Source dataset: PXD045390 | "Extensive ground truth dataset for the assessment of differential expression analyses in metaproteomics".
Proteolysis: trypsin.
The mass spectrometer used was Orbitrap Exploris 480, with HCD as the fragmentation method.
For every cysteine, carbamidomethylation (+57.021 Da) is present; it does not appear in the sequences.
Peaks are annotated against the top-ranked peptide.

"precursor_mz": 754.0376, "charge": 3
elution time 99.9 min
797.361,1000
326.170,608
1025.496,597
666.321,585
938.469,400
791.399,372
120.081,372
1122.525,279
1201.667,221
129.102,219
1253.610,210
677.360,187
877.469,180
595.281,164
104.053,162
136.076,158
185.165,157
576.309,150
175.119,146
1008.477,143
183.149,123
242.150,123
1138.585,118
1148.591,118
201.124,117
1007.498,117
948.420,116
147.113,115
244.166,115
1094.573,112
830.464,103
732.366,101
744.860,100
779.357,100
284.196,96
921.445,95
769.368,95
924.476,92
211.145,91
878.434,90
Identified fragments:
y1 +R: 175.12
y5: 576.31
y6 +T: 677.36
y7 +N: 791.40
y8 +F: 938.47
y9 +S: 1025.50
y10 +I: 1138.59
y11 +D: 1253.61
b6: 595.28
b7 +A: 666.32
b8 +M: 797.36
b10 +PL: 1007.50
b11 +D: 1122.53
y8-NH3: 921.45
y9-NH3: 1008.48
b8-H2O: 779.36
a8: 769.37
PL-CO internal: 183.15
IS internal: 201.12
PL internal: 211.15
PLD internal: 326.17
imm. M: 104.05
imm. F: 120.08
Possible peptides:
#1 SHLDAAAMPLDISFNTQATTR 99%
Modifications: none; Theoretical neutral mass: 2259.0954 Da; Backbone bonds with an ion: 11 of 20; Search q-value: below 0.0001; Measured neutral mass: 2259.091 Da; Order taken from the database: S1-A6, P9-L10, Q17-T20